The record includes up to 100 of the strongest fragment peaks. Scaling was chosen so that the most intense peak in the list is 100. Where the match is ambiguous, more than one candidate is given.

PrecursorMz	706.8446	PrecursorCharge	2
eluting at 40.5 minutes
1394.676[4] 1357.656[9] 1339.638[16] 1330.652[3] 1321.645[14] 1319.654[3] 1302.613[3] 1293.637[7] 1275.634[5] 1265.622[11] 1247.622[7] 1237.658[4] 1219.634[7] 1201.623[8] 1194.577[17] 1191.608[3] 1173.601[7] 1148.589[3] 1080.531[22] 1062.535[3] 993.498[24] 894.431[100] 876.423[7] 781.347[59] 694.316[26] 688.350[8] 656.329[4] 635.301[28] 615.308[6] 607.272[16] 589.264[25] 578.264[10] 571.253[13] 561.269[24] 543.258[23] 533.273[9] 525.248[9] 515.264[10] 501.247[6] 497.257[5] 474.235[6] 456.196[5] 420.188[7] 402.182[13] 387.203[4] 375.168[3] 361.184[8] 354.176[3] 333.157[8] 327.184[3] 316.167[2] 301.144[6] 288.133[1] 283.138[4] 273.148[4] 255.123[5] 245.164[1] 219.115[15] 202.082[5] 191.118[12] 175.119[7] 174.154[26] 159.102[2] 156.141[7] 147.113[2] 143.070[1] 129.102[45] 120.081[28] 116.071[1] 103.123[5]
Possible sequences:
* FANSVLSGFEGER (0.99)
Modifications: none
Molecular formula: C62H93N17O21
Mass error: +1.0 ppm
Observed mass: 1411.675 Da
Assigned peaks:
- y8, 894.43
- y7, 781.35
- imm F, 120.08
- y6, 694.32
- y9, 993.50
- y10, 1080.53
- y11, 1194.58
- b2, 219.12
- b4-H2O, 402.18
- a2, 191.12
- y12, 1265.62
- y3, 361.18
- b3, 333.16
- y1, 175.12
- b4, 420.19
- y8-H2O, 876.42
- b6-NH3, 615.31
- b5-H2O, 501.25
- int. NS, 202.08
- y9^2, 497.26
- y10-H2O, 1062.54

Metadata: Protease: trypsin.